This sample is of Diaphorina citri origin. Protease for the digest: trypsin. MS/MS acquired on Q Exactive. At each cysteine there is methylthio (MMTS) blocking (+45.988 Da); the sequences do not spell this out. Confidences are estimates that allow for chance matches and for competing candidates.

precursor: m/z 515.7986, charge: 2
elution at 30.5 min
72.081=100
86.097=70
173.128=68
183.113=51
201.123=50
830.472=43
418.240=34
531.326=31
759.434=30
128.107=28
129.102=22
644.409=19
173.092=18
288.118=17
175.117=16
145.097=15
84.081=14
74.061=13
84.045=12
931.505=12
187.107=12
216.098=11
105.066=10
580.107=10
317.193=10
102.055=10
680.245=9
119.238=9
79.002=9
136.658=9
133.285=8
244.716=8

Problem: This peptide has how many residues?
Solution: 10 amino acid residues.

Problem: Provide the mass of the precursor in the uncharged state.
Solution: The expression (m/z − 1.00728) × 2 evaluates to 1029.583 Da.

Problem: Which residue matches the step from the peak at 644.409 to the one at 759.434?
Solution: The difference is 115.025, which corresponds to aspartate (D), residue mass 115.027.

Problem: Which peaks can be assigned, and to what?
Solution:
y1 +R	175.117
y3 +AA	317.193
y4 +T	418.240
y5 +I	531.326
y6 +L	644.409
y7 +D	759.434
y8 +A	830.472
b2 +VT	201.123
b2-H2O	183.113
a2	173.128
int(TA-CO)	145.097
int(TA)	173.092
int(TAD)	288.118
immonium V	72.081
immonium T	74.061
immonium L/I	86.097

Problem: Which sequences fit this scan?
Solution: VTADLITAAR
Confidence in the match: 0.99